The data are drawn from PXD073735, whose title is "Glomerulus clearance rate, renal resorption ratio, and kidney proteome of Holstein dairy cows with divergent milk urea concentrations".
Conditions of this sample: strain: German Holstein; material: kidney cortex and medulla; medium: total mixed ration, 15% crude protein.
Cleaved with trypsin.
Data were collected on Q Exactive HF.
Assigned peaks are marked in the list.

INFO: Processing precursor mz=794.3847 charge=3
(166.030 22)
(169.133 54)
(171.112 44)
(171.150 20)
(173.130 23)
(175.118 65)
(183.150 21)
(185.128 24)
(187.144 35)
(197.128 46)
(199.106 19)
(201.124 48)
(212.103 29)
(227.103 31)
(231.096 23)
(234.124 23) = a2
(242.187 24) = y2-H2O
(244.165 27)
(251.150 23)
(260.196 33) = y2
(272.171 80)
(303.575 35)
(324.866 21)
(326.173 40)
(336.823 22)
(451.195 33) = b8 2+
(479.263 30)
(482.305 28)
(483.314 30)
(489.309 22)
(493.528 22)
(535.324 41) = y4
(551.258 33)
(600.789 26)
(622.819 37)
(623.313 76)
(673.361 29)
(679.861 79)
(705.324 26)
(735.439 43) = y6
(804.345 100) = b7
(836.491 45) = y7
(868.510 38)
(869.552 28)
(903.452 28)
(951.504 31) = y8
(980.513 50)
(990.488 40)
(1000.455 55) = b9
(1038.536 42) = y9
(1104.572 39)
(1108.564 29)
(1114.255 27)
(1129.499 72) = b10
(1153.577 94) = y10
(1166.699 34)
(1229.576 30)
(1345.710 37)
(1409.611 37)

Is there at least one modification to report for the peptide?
No, nothing to report.

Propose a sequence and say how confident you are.
FNSNHGFPVEVDSDTSIFQLK (very strong)